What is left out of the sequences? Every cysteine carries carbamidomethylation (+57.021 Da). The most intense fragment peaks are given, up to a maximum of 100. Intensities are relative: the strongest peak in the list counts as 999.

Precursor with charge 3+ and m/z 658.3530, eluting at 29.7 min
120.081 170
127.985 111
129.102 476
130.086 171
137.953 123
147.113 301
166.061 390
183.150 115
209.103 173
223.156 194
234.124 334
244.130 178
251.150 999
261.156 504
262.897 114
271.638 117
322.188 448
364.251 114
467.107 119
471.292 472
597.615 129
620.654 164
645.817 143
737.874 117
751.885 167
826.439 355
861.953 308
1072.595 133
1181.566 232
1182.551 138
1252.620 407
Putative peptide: LHAPNDEIRDEIVPINK [0.90]
Elemental formula: C86H141N25O28
Error: -0.3 ppm
Explained intensity: 60%
Backbone bonds with an ion: 5 of 16
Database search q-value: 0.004
From protein: Dual-specificity RNA methyltransferase RlmN (rlmN, Q8XAA4)
Location: 234-250
Precursor neutral mass: 1972.037 Da
Termini: one end was not made by the enzyme
Marked peaks: y1 at 147.113 | y2 at 261.156 | y4 at 471.292 | y14²⁺ at 826.439 | y15²⁺ at 861.953 | b2 at 251.150 | b3 at 322.188 | b13²⁺ at 751.885 | y1-H2O at 129.102 | y1-NH3 at 130.086 | y2-NH3 at 244.130 | a2 at 223.156 | int. HA at 209.103

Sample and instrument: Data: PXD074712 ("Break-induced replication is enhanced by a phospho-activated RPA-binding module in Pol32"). Organisms in this study: Escherichia coli and Saccharomyces cerevisiae. Trx-Pol32 RBM kinase reactions were reduced with TCEP, alkylated with iodoacetamide, desalted, digested with trypsin, cleaned up on C18, with optional TiO2 phosphopeptide enrichment. nanoLC on PepMap Neo C18, Orbitrap Exploris 480 with FAIMS, DDA HCD. Conditions of this sample: material: recombinant Trx-Pol32 RBM (aa 248-264) fusion protein expressed in E. coli; treatment: in vitro kinase reaction with TAP-tagged Cdc5. Peptides were generated by digestion with trypsin. Mass spectrometer: Orbitrap Exploris 480. Fragmentation method: HCD.